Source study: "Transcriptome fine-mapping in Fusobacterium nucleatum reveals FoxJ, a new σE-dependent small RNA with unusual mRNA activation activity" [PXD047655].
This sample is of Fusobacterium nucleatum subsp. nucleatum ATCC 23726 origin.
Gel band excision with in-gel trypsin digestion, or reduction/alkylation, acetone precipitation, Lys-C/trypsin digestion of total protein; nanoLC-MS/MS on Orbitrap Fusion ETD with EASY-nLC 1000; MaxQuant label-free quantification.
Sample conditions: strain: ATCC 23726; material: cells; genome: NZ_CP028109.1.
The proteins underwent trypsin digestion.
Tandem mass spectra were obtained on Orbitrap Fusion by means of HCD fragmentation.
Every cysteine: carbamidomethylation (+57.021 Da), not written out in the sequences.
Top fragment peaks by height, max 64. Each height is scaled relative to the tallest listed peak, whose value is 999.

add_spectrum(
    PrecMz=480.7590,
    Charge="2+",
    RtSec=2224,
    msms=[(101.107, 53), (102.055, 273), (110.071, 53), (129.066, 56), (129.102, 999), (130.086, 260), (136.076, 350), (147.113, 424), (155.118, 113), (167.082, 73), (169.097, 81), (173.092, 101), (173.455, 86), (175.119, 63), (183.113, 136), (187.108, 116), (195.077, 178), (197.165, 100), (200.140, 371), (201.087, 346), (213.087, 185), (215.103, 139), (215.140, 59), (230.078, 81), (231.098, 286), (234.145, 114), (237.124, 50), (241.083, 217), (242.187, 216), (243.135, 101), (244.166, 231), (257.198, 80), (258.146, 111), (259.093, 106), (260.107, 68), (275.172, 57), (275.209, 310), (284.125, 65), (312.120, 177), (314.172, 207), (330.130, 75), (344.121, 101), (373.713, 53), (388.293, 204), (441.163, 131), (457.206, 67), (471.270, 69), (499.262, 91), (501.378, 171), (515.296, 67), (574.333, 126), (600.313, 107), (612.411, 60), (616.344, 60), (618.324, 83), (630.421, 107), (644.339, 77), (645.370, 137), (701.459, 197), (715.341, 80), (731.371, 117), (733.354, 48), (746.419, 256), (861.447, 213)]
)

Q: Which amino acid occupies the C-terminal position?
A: K, that is, lysine.

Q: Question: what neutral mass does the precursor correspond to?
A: Mass (neutral) 959.503 Da, computed as (m/z − 1.00728) × 2.

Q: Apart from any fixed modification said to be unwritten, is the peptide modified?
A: Negative.

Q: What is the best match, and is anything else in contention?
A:
#1 VDTAGRVDK (firm, 99%)

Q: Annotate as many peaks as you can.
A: 101.107: immonium K | 129.102: y1-H2O | 130.086: y1-NH3 | 147.113: y1 | 187.108: a2 | 215.103: b2 | 373.713: y7++ | 574.333: y5 | 600.313: b6 | 645.370: y6 | 746.419: y7 | 861.447: y8

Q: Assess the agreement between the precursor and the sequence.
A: The m/z calculates to 480.7591, so the error is -0.2 ppm.